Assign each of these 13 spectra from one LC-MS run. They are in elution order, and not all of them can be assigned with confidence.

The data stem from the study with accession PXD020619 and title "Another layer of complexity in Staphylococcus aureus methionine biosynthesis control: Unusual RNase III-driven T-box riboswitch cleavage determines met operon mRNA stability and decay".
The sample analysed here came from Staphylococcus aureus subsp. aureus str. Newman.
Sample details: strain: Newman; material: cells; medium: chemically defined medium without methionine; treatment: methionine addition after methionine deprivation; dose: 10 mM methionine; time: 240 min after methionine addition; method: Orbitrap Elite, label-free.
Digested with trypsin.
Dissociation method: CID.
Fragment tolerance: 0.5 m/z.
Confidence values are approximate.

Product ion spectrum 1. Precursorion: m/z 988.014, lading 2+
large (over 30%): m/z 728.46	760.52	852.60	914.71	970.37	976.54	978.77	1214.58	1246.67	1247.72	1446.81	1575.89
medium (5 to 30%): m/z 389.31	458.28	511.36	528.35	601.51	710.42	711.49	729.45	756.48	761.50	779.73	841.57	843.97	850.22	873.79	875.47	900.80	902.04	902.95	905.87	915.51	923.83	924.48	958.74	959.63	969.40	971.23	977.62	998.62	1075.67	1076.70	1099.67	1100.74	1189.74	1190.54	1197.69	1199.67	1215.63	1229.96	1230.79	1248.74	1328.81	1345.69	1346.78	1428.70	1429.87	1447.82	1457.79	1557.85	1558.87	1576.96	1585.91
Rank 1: GNVKETVGNVTDNKELEK isolated at M+1 (confidence 0.99)
Matched intensity: 73%
Annotated peaks:
| m/z | ion |
|---|---|
| 389.31 | y3 |
| 511.36 | b5-NH3 |
| 528.35 | b5 |
| 601.51 | a6 |
| 710.42 | b7-H2O |
| 711.49 | b7-NH3 |
| 728.46 | b7 |
| 729.45 | b7+i |
| 760.52 | y6 |
| 761.50 | y6+i |
| 850.22 | b16^2 |
| 852.60 | y15^2 |
| 875.47 | y7 |
| 902.04 | y16^2 |
| 914.71 | b17^2 |
| 976.54 | y8 |
| 977.62 | y8+i |
| 978.77 | p-H2O^2 |
| 998.62 | b10 |
| 1075.67 | y9 |
| 1099.67 | b11 |
| 1189.74 | y10 |
| 1190.54 | y10+i |
| 1197.69 | b12-NH3 |
| 1214.58 | b12 |
| 1215.63 | b12+i |
| 1246.67 | y11 |
| 1247.72 | y11+i |
| 1345.69 | y12 |
| 1346.78 | y12+i |
| 1446.81 | y13 |
| 1447.82 | y13+i |
| 1557.85 | y14-H2O or a15 |
| 1575.89 | y14 |
| 1576.96 | y14+i |
| 1585.91 | b15 |

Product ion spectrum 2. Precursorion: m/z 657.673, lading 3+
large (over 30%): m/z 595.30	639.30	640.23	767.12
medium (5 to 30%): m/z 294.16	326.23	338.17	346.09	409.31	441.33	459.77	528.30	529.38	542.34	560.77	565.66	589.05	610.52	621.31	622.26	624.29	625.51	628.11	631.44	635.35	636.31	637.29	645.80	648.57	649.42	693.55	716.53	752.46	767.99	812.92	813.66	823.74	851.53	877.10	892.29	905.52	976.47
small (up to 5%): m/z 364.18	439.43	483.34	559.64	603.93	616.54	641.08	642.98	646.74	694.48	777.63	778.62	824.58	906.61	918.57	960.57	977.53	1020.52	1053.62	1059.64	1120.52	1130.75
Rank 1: TSHITIVVSDGK(+57.02)EEAKEA (confidence 0.50); alternatively TSHITIVVSDGKEE(+57.02)AKEA (confidence 0.10); alternatively TSHITIVVSDGKE(+57.02)EAKEA (confidence 0.10)
Annotated peaks (top candidate):
| m/z | ion |
|---|---|
| 326.23 | b3 |
| 459.77 | y8^2 |
| 542.34 | b15^3 |
| 560.77 | y10^2 |
| 595.30 | y16^3 |
| 610.52 | y11^2 |
| 628.11 | b17^3 |
| 635.35 | b6-H2O |
| 639.30 | b12-H2O^2 |
| 648.57 | b12^2 |
| 716.53 | y13^2 |
| 752.46 | b7 |
| 767.12 | y14^2 |
| 777.63 | b14^2 |
| 812.92 | b15^2 |
| 823.74 | y15^2 |
| 851.53 | b8 |
| 877.10 | b16^2 |
| 892.29 | y16^2 |
| 918.57 | y8 |
| 1053.62 | b10 |
| 1120.52 | y10 |

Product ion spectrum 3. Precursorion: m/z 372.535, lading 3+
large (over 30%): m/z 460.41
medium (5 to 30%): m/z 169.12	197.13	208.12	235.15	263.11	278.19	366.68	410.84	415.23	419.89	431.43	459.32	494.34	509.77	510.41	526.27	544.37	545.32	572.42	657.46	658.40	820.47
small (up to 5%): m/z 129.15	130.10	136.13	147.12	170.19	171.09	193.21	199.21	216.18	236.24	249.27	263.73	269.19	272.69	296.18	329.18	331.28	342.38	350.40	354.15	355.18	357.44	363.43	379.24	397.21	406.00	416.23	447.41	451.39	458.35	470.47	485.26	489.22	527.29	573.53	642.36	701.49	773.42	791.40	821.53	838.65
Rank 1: PVVYLEHMK (confidence 0.99)
Matched intensity: 77%
Annotated peaks:
| m/z | ion |
|---|---|
| 129.15 | y1-H2O |
| 136.13 | immonium Y |
| 147.12 | y1 |
| 169.12 | a2 |
| 197.13 | b2 |
| 208.12 | y3^2 |
| 263.73 | y4-H2O^2 |
| 278.19 | y2 |
| 296.18 | b3 |
| 329.18 | y5^2 |
| 397.21 | y3-H2O |
| 410.84 | y6^2 or b7-H2O^2 |
| 415.23 | y3 |
| 416.23 | y3+i |
| 419.89 | b7^2 |
| 459.32 | b4 |
| 460.41 | y7^2 |
| 485.26 | b8^2 |
| 509.77 | y8^2 |
| 526.27 | y4-H2O |
| 544.37 | y4 |
| 545.32 | y4+i |
| 572.42 | b5 |
| 573.53 | b5+i |
| 657.46 | y5 |
| 658.40 | y5+i |
| 701.49 | b6 |
| 820.47 | y6 |
| 821.53 | y6+i |

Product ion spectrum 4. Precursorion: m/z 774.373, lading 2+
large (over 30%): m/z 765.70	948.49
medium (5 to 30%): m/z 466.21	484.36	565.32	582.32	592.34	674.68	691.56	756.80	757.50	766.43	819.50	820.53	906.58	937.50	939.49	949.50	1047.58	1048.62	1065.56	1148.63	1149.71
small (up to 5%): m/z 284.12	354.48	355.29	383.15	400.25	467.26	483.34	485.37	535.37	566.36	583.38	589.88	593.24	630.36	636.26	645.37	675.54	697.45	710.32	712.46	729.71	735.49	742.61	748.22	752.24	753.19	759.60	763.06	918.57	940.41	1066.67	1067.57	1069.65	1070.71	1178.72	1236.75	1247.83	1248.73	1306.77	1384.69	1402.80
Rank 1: QD(+57.02)VTVEQVNEAMK (confidence 0.60); alternatively (+57.02)-QDVTVEQVNEAMK (confidence 0.10)
Annotated peaks (top candidate):
| m/z | ion |
|---|---|
| 284.12 | b2-NH3 |
| 383.15 | b3-NH3 |
| 400.25 | b3 |
| 483.34 | b4-H2O |
| 484.36 | b4-NH3 |
| 582.32 | b5-H2O |
| 592.34 | y5 |
| 593.24 | y5+i |
| 712.46 | b6-NH3 |
| 765.70 | p-H2O^2 |
| 819.50 | y7 |
| 939.49 | b8-NH3 |
| 940.41 | b8-NH3+i |
| 948.49 | y8 |
| 949.50 | y8+i |
| 1047.58 | y9 |
| 1048.62 | y9+i |
| 1070.71 | b9 |
| 1148.63 | y10 |
| 1247.83 | y11 |
| 1248.73 | y11+i |
| 1384.69 | b12-NH3 |
| 1402.80 | y12-NH3 |

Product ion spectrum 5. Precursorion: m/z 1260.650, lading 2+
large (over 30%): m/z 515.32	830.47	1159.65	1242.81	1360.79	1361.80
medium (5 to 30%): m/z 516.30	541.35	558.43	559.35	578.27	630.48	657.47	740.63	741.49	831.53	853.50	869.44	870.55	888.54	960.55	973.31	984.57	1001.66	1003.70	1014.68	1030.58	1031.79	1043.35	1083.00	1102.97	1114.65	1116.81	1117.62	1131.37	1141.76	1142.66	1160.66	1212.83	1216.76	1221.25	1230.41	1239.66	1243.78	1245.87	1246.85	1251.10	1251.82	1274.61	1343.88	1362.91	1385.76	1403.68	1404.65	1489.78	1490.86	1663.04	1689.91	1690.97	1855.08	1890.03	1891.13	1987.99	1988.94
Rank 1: LQNHLIQLREDEAEAEDNLLR isolated at M+1 (confidence 0.80); alternatively LQNHLIQ(+0.98)LREDEAEAEDNLLR (confidence 0.05)
Annotated peaks (top candidate):
| m/z | ion |
|---|---|
| 515.32 | y4 |
| 516.30 | y4+i |
| 578.27 | a5 |
| 630.48 | y5 |
| 830.47 | y7 |
| 831.53 | y7+i |
| 960.55 | b8 |
| 1030.58 | y9 |
| 1116.81 | b9 |
| 1117.62 | b9+i |
| 1159.65 | y10 |
| 1160.66 | y10+i |
| 1245.87 | b10 |
| 1246.85 | b10+i |
| 1251.10 | p-H2O^2 |
| 1274.61 | y11 |
| 1343.88 | b11-NH3 |
| 1360.79 | b11 |
| 1361.80 | b11+i |
| 1385.76 | y12-H2O |
| 1403.68 | y12 |
| 1404.65 | y12+i |
| 1489.78 | b12 |
| 1490.86 | b12+i |
| 1689.91 | b14 |
| 1690.97 | b14+i |
| 1890.03 | b16 |
| 1891.13 | b16+i |
| 1987.99 | b17-NH3 |
| 1988.94 | b17-NH3+i |

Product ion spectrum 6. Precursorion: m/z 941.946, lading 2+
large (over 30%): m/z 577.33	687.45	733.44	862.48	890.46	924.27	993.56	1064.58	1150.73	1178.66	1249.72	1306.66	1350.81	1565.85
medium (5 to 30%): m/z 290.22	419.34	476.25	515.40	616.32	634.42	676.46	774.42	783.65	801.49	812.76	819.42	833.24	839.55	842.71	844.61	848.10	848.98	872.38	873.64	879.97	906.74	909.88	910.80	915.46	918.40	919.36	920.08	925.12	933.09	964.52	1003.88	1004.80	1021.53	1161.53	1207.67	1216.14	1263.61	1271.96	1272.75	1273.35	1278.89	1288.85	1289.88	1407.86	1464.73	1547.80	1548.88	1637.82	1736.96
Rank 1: (+57.02)-IFTNTANAMEGVTDDVK (confidence 0.65)
Annotated peaks:
| m/z | ion |
|---|---|
| 290.22 | a2 |
| 419.34 | b3 |
| 476.25 | y4 |
| 515.40 | b4-H2O |
| 577.33 | y5 |
| 616.32 | b5-H2O or y12-H2O^2 |
| 634.42 | b5 |
| 676.46 | y6 |
| 687.45 | b6-H2O |
| 733.44 | y7 |
| 774.42 | y15-H2O^2 |
| 783.65 | y15^2 |
| 801.49 | b7-H2O |
| 819.42 | b7 |
| 848.10 | y16-H2O^2 |
| 862.48 | y8 |
| 890.46 | b8 |
| 933.09 | p-H2O^2 |
| 993.56 | y9 |
| 1021.53 | b9 |
| 1064.58 | y10 |
| 1150.73 | b10 |
| 1161.53 | y11-NH3 |
| 1178.66 | y11 |
| 1207.67 | b11 |
| 1249.72 | y12 |
| 1306.66 | b12 |
| 1350.81 | y13 |
| 1407.86 | b13 |
| 1464.73 | y14 |
| 1547.80 | y15-H2O |
| 1565.85 | y15 |
| 1637.82 | b15 |
| 1736.96 | b16 |

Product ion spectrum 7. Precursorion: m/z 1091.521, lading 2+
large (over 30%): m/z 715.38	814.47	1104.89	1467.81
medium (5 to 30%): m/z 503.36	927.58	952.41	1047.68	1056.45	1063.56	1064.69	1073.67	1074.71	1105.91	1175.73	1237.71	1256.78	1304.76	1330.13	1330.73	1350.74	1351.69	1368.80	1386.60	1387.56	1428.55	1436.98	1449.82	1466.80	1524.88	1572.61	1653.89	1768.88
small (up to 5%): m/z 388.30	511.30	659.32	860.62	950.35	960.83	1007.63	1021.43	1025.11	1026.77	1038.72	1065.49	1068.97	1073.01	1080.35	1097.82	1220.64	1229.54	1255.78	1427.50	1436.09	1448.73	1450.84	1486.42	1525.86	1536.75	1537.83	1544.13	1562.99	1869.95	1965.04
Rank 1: QLATN(+0.98)EGYETFIVPDDVGGR (confidence 0.55); alternatively Q(+0.98)LATNEGYETFIVPDDVGGR (confidence 0.20)
Annotated peaks (top candidate):
| m/z | ion |
|---|---|
| 388.30 | y4 |
| 503.36 | y5 |
| 511.30 | b5-H2O |
| 715.38 | b7 or y7 |
| 814.47 | y8 |
| 927.58 | y9 |
| 1007.63 | b9 |
| 1175.73 | y11 |
| 1237.71 | b11-H2O |
| 1255.78 | b11 |
| 1304.76 | y12 |
| 1350.74 | b12-H2O |
| 1351.69 | b12-NH3 |
| 1368.80 | b12 |
| 1449.82 | b13-H2O or y13-H2O |
| 1467.81 | y13 |
| 1524.88 | y14 |
| 1525.86 | y14+i |
| 1536.75 | a14 |
| 1653.89 | y15 |
| 1768.88 | y16 |
| 1869.95 | y17 |

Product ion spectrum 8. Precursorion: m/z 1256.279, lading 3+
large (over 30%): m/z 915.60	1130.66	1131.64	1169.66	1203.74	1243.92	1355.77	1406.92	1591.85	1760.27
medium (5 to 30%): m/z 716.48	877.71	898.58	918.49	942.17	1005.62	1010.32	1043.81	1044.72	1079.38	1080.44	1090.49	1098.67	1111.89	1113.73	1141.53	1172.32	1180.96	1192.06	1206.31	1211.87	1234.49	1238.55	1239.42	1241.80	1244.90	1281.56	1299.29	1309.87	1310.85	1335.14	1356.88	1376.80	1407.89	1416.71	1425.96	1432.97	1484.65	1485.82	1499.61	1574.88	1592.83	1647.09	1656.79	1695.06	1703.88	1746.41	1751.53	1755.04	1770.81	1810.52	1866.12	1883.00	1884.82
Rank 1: AYEDKLNTYASVEGDN(+0.98)IQYGQYISQQANQLITK (confidence 0.65); alternatively AYEDKLNTYASVEGDNIQYGQYISQQANQLITK isolated at M+1 (confidence 0.15)
Annotated peaks (top candidate):
| m/z | ion |
|---|---|
| 716.48 | y6 |
| 877.71 | b16-H2O^2 |
| 898.58 | y8-NH3 |
| 915.60 | y8 |
| 918.49 | b8-NH3 |
| 942.17 | y16^2 |
| 1043.81 | y9 |
| 1044.72 | y9+i |
| 1098.67 | b9 |
| 1113.73 | y19^2 or y10-NH3 |
| 1130.66 | y10 |
| 1131.64 | y10+i |
| 1169.66 | b10 |
| 1243.92 | y11 |
| 1244.90 | y11+i |
| 1335.14 | y24^2 |
| 1355.77 | b12 |
| 1356.88 | b12+i |
| 1406.92 | y12 |
| 1407.89 | y12+i |
| 1416.71 | y25^2 |
| 1484.65 | b13 |
| 1485.82 | b13+i |
| 1591.85 | y14 |
| 1592.83 | y14+i |
| 1656.79 | b15 |
| 1695.06 | b30-H2O^2 |
| 1703.88 | b30^2 |
| 1751.53 | b31-H2O^2 |
| 1755.04 | y15 |
| 1760.27 | b31^2 |
| 1883.00 | y16 |
| 1884.82 | b17 |

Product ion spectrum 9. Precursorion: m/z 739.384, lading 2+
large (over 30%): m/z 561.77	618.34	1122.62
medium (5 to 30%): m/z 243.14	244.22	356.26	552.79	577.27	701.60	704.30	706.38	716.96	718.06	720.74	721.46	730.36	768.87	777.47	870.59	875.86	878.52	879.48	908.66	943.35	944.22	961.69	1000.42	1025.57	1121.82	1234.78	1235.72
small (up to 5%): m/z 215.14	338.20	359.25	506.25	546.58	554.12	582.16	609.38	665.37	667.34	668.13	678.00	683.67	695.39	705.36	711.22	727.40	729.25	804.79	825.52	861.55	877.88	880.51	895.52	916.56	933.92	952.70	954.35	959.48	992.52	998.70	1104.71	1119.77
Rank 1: EILPFTAQ(+0.98)AFDPK (confidence 0.98)
Matched intensity: 57%
Annotated peaks:
| m/z | ion |
|---|---|
| 215.14 | a2 |
| 243.14 | b2 |
| 244.22 | y2 |
| 338.20 | b3-H2O |
| 356.26 | b3 |
| 359.25 | y3 |
| 506.25 | y4 |
| 561.77 | y10^2 |
| 577.27 | y5 |
| 618.34 | y11^2 |
| 706.38 | y6 |
| 730.36 | p-H2O^2 |
| 777.47 | y7 |
| 861.55 | y8-NH3 |
| 878.52 | y8 |
| 1025.57 | y9 |
| 1119.77 | b10 |
| 1122.62 | y10 |
| 1234.78 | b11 |
| 1235.72 | y11 |

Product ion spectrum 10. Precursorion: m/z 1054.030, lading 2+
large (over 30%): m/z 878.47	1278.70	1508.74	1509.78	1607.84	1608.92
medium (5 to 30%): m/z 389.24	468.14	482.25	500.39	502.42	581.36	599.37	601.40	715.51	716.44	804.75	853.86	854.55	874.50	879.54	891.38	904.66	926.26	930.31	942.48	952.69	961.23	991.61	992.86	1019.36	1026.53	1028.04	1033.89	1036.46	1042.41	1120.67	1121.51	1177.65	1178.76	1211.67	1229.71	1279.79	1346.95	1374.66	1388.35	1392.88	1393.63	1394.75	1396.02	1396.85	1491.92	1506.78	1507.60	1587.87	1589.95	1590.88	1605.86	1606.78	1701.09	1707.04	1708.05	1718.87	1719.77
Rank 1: ADITVVN(+0.98)DTGELYNVINQK (confidence 0.98)
Matched intensity: 76%
Annotated peaks:
| m/z | ion |
|---|---|
| 389.24 | y3 |
| 482.25 | b5-H2O |
| 500.39 | b5 |
| 502.42 | y4 |
| 581.36 | b6-H2O |
| 599.37 | b6 |
| 601.40 | y5 |
| 715.51 | y6 |
| 716.44 | y6+i |
| 804.75 | y14^2 |
| 853.86 | y15^2 |
| 878.47 | y7 |
| 879.54 | y7+i |
| 904.66 | y16^2 |
| 961.23 | y17^2 |
| 991.61 | y8 |
| 1120.67 | y9 |
| 1177.65 | y10 |
| 1178.76 | y10+i |
| 1211.67 | b12-H2O |
| 1229.71 | b12 |
| 1278.70 | y11 |
| 1279.79 | y11+i |
| 1374.66 | b13-H2O |
| 1393.63 | y12 |
| 1394.75 | y12+i |
| 1506.78 | b14 |
| 1508.74 | y13 |
| 1509.78 | y13+i |
| 1587.87 | b15-H2O |
| 1605.86 | b15 |
| 1606.78 | b15+i |
| 1607.84 | y14 |
| 1608.92 | y14+i |
| 1707.04 | y15 |
| 1708.05 | y15+i |
| 1718.87 | b16 |
| 1719.77 | b16+i |

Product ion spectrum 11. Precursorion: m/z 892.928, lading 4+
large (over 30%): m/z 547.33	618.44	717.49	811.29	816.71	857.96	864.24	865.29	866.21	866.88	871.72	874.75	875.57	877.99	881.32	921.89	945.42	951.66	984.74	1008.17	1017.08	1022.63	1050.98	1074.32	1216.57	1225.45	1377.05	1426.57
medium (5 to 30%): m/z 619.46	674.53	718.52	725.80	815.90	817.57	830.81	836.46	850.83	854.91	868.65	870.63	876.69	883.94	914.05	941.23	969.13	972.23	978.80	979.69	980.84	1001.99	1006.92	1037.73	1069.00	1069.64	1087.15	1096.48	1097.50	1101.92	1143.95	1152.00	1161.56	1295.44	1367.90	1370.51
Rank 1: KVDLDTHAITDQ(+0.98)IDYLTADEEDSYVVAQANSK (confidence 0.60)
Annotated peaks:
| m/z | ion |
|---|---|
| 547.33 | y5 |
| 618.44 | y6 |
| 619.46 | y6+i |
| 717.49 | y7 |
| 718.52 | y7+i |
| 816.71 | y8 |
| 817.57 | y8+i |
| 864.24 | y16^2 |
| 921.89 | b16^2 |
| 951.66 | b25^3 |
| 984.74 | b26^3 |
| 1001.99 | y18^2 |
| 1008.17 | b18^2 |
| 1377.05 | b24^2 |
| 1426.57 | b25^2 |

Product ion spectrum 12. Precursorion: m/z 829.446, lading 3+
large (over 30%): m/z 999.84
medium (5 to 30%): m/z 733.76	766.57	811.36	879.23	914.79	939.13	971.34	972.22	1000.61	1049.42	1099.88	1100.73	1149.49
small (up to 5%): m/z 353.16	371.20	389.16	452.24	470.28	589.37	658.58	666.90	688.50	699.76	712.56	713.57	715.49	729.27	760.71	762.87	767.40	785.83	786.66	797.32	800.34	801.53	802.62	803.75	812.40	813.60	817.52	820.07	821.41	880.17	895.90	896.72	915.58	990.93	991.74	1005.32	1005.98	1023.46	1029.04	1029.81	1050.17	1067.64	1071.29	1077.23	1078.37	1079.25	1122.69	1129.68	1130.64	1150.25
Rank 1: STVTVGLADAFHELNKNVMVALR isolated at M+1 (confidence 0.95)
Matched intensity: 61%
Annotated peaks:
| m/z | ion |
|---|---|
| 371.20 | b4-H2O |
| 470.28 | b5-H2O |
| 688.50 | y6 |
| 729.27 | b8 |
| 733.76 | y20^3 or b21^3 |
| 766.57 | y21^3 |
| 785.83 | y13^2 |
| 802.62 | y7 |
| 803.75 | y7+i |
| 821.41 | y14^2 |
| 879.23 | y15^2 |
| 914.79 | y16^2 |
| 971.34 | y17^2 |
| 999.84 | y18^2 |
| 1049.42 | y19^2 |
| 1099.88 | y20^2 or b21^2 |

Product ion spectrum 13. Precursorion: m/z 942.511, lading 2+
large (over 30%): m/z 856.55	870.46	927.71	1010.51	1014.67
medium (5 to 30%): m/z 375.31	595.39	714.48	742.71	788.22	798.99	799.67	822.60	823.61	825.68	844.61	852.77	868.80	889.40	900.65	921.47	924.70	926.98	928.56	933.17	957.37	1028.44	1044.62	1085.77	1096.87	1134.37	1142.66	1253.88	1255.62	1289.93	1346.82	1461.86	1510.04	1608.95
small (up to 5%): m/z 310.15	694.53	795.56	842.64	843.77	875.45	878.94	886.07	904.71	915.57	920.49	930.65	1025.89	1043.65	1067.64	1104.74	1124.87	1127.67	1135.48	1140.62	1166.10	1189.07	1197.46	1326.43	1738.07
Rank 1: (+26.02)-VIAIDGFGASAPGDLVVEK (confidence 0.90)
Matched intensity: 68%
Annotated peaks:
| m/z | ion |
|---|---|
| 310.15 | b3 |
| 375.31 | y3 |
| 595.39 | b6 |
| 714.48 | a7 |
| 742.71 | b7 |
| 788.22 | y16^2 |
| 799.67 | b8 |
| 842.64 | a9 |
| 852.77 | b9-H2O |
| 856.55 | y8 |
| 870.46 | b9 |
| 927.71 | y9 |
| 928.56 | y9+i |
| 1010.51 | b11-H2O |
| 1014.67 | y10 |
| 1067.64 | y11-H2O |
| 1085.77 | y11 |
| 1142.66 | y12 |
| 1289.93 | y13 |
| 1346.82 | y14 |
| 1461.86 | y15 |
| 1510.04 | b16 |
| 1608.95 | b17 |
| 1738.07 | b18 |